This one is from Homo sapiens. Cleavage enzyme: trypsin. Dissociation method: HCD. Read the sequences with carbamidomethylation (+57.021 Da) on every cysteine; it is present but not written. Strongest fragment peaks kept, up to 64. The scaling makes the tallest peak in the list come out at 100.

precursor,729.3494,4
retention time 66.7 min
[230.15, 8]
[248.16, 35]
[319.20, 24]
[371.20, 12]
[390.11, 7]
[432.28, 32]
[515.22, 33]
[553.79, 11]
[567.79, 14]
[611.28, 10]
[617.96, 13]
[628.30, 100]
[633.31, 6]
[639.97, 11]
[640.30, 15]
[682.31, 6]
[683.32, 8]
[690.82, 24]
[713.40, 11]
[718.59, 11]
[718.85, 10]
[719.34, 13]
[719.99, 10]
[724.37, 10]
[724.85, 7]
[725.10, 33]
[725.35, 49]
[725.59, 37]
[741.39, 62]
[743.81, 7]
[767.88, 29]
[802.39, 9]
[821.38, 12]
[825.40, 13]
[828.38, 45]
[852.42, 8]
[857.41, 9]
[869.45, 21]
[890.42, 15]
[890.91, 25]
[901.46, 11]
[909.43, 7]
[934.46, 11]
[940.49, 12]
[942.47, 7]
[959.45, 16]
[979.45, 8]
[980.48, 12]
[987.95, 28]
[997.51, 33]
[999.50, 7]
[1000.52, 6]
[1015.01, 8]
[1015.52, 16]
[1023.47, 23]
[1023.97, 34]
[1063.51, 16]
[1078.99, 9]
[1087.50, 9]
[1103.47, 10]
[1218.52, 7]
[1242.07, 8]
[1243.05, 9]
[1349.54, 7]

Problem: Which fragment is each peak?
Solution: 248.16 = y2 | 319.20 = y3 | 432.28 = y4 | 821.38 = y7 | 1063.51 = y9 | 724.37 = y12(2+) | 767.88 = y13(2+) | 825.40 = y14(2+) | 890.91 = y15(2+) | 959.45 = y16(2+) | 639.97 = y16(3+) | 987.95 = y17(2+) | 1023.47 = y18(2+) | 1087.50 = y19(2+) | 725.35 = y19(3+) | 515.22 = b4 | 628.30 = b5 | 741.39 = b6 | 371.20 = b6(2+) | 869.45 = b7 | 940.49 = b8 | 997.51 = b9 | 567.79 = b10(2+) | 633.31 = b11(2+) | 690.82 = b12(2+) | 617.96 = b16(3+) | 828.38 = b21(3+) | 230.15 = y2-H2O | 979.45 = y17-NH3(2+) | 1078.99 = y19-NH3(2+) | 611.28 = b5-NH3 | 852.42 = b7-NH3 | 980.48 = b9-NH3 | 682.31 = b12-NH3(2+) | 713.40 = a6 | 724.85 = parent-H2O(4+) | 725.10 = parent-NH3(4+) | 390.11 = int(CND) | 640.30 = y16(3+) isotope | 1023.97 = y18(2+) isotope

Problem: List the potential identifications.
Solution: [Carbamyl]-RDAELIQAGHMDSRLDELCNDIATK [very strong, 99%]

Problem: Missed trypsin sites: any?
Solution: Number missed: 2, directly after R1 and R14.